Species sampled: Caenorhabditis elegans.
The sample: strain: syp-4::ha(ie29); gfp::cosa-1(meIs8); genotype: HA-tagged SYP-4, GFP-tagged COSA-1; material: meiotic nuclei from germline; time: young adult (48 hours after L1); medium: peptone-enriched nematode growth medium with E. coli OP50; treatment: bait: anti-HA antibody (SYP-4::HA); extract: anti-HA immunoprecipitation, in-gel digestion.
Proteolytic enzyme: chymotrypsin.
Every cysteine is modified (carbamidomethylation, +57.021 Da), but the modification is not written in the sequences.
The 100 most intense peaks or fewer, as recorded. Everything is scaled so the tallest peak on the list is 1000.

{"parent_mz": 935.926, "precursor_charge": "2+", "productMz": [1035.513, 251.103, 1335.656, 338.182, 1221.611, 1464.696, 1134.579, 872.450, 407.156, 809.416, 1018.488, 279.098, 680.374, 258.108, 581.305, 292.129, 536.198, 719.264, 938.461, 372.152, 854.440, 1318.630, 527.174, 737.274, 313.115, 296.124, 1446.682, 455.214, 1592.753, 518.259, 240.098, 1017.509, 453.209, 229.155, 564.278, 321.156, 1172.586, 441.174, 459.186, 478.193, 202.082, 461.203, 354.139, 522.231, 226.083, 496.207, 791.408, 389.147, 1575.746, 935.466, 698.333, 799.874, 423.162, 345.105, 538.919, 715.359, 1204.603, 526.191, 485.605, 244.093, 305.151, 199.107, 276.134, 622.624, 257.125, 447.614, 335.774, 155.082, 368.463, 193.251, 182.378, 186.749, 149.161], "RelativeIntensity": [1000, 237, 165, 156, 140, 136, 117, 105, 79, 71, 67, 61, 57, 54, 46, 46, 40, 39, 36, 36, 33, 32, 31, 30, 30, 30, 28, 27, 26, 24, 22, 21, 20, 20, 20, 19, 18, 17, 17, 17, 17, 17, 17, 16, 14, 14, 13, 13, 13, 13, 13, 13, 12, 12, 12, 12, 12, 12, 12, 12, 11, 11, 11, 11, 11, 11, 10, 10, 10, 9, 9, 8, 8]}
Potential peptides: {"DYQENSVPEEVKDRY": 0.99}
Elemental formula: C80H119N21O31
Intensity explained: 83%
Bond coverage: 12 of 14
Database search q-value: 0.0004
Protein: Sodium/potassium-transporting ATPase subunit beta-1 (nkb-1, Q93235)
Measured neutral mass: 1869.837 Da
Specificity: one end was not made by the enzyme
Marked peaks: 202.082 = int(NS); 226.083 = int(EN-H2O); 240.098 = int(QE-H2O); 244.093 = int(EN); 251.103 = a2; 258.108 = int(QE); 279.098 = b2; 292.129 = int(YQ); 321.156 = y2-NH3; 338.182 = y2; 354.139 = int(QEN-H2O); 372.152 = int(QEN); 389.147 = b3-H2O; 407.156 = b3; 453.209 = y3; 455.214 = int(VPEE); 459.186 = int(QENS); 518.259 = y8++; 536.198 = b4; 564.278 = y4-NH3; 581.305 = y4; 680.374 = y5; 698.333 = int(PEEVKD); 719.264 = b6-H2O; 737.274 = b6; 791.408 = y6-H2O; 809.416 = y6; 938.461 = y7; 1017.509 = y8-H2O; 1018.488 = y8-NH3; 1035.513 = y8; 1134.579 = y9; 1221.611 = y10; 1318.630 = y11-NH3; 1335.656 = y11; 1446.682 = y12-H2O; 1464.696 = y12; 1592.753 = y13